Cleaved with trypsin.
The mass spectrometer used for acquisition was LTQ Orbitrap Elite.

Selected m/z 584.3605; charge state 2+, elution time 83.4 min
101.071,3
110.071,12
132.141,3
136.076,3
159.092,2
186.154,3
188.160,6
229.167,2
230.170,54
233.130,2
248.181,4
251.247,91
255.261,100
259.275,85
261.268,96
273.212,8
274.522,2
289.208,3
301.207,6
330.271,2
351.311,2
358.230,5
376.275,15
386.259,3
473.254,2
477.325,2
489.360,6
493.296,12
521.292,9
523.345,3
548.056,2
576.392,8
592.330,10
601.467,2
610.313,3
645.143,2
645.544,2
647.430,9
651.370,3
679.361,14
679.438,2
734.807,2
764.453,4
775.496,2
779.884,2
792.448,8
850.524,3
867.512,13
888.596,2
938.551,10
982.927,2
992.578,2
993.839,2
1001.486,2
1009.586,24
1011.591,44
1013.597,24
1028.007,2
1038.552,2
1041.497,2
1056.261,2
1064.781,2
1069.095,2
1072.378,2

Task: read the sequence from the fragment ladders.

The uncharged mass of the precursor at m/z 584.3605 (2+) is 1166.706 Da.

In the y series, reading runs from the C-terminus and begins at water plus a proton (19.018):
y1 376.275: +357.257 = K(+229.16)
y2 489.360: +113.085 = L/I
y3 576.392: +87.032 = S
y4 647.430: +71.038 = A
y6 867.512: +220.082 = a gap that fits G + Y (order open)
Between the last y ion and the whole peptide (MH+): 300.20 = A with the terminal +229.16

b ladder from the N-terminus, baseline proton = 1.007:
b1 301.207: +300.200 = A with the terminal +229.16
b2 358.230: +57.023 = G
b3 521.292: +163.062 = Y
b4 592.330: +71.038 = A
b5 679.361: +87.031 = S
b6 792.448: +113.087 = L/I
Remaining mass between the last b ion and MH+ - H2O: 357.26 = K(+229.16)

The peptide [+229.1629]-AGYASLK[+229.1629] is the match, with a theoretical mass of 1166.707 Da. These steps cannot tell L from I.

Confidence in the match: 99%
Annotation:
mz,ion
376.28,y1
489.36,y2
576.39,y3
647.43,y4
867.51,y6
301.21,b1
358.23,b2
521.29,b3
592.33,b4
679.36,b5
792.45,b6
273.21,a1
493.30,a3
651.37,a5
764.45,a6
136.08,imm. Y
230.17,whole tag